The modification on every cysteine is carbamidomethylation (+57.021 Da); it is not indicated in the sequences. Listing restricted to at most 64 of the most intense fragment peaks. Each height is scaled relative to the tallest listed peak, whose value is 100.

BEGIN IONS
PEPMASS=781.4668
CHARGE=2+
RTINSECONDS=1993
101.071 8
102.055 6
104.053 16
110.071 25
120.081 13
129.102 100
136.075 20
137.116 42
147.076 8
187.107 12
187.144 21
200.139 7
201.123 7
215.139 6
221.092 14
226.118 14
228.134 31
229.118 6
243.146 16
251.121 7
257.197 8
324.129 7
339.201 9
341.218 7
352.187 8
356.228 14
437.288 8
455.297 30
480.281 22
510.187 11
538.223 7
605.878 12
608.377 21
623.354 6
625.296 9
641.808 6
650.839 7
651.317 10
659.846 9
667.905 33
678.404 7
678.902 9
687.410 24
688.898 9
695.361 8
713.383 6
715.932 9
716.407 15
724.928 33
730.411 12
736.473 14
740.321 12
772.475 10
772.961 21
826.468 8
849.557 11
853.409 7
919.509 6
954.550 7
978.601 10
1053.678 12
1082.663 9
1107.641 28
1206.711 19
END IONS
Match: INKVEELKKKYGI 99%
Chemical formula: C72H124N18O20
Precursor error: -3.1 ppm
Protein match: Acyl-CoA-binding protein (DBI, P07108)
Location: 75-87
Species: Homo sapiens
Neutral mass: 1560.919 Da
Assigned peaks: 102.055 E immonium | 136.075 Y immonium | 200.139 a2 | 201.123 int VE-28 | 221.092 int YG | 228.134 b2 | 229.118 int VE | 243.146 int NK | 257.197 int KK | 339.201 b3-17 | 352.187 y3 | 356.228 b3 | 437.288 b4-18 | 455.297 b4 | 480.281 y4 | 605.878 b10^2 | 608.377 y5 | 667.905 y11^2 | 678.404 b11-18^2 | 678.902 b11-17^2 | 687.410 b11^2 | 713.383 b6 | 716.407 y12-17^2 | 724.928 y12^2 | 736.473 y6 | 772.961 precursor-17^2 | 826.468 b7 | 849.557 y7 | 954.550 b8 | 978.601 y8 | 1082.663 b9 | 1107.641 y9 | 1206.711 y10

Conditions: Species of origin: Homo sapiens. Sample conditions: material: cell lysate; method: SILAC, Q Exactive; silac pair: MCF-10A vs MCF-7. Peptides were fragmented with HCD.